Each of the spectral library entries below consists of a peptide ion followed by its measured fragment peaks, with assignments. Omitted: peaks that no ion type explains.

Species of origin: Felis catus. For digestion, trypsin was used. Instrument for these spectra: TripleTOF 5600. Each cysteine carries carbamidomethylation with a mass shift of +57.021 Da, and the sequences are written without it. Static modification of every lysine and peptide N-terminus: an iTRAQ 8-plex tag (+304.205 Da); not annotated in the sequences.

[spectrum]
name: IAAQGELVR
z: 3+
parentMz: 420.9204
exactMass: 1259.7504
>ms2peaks
pk 101.0719 60 "imm Q"; pk 112.0858 48 "imm R-NH3"; pk 143.0828 71 "internal AA"; pk 158.0926 164 "y1-NH3"; pk 159.0784 50 "internal GE-CO"; pk 159.0940 45 "y1-NH3 isotope"
pk 169.0618 75 "internal GE-H2O"; pk 175.1198 539 "y1"; pk 187.0711 103 "internal GE"; pk 200.1033 73 "internal AQ"; pk 274.1886 185 "y2"; pk 297.1216 88 "internal QGE-H2O"
pk 300.1563 155 "internal GEL"; pk 305.2125 331 "whole tag"; pk 315.1315 53 "internal QGE"; pk 370.2486 45 "y3-NH3"; pk 387.2764 200 "y3"; pk 390.2999 162 "a1"
pk 418.2953 999 "b1"; pk 461.3390 46 "a2"; pk 489.3350 687 "b2"; pk 498.3004 78 "y4-H2O"; pk 516.3123 81 "y4"; pk 560.3779 104 "b3"
pk 573.3395 739 "y5"; pk 683.3837 61 "y6-H2O"; pk 684.3550 174 "y6-NH3"; pk 701.3936 144 "y6"; pk 772.4199 75 "y7"; pk 843.4675 68 "y8"
Assignment confidence: highly likely, 90%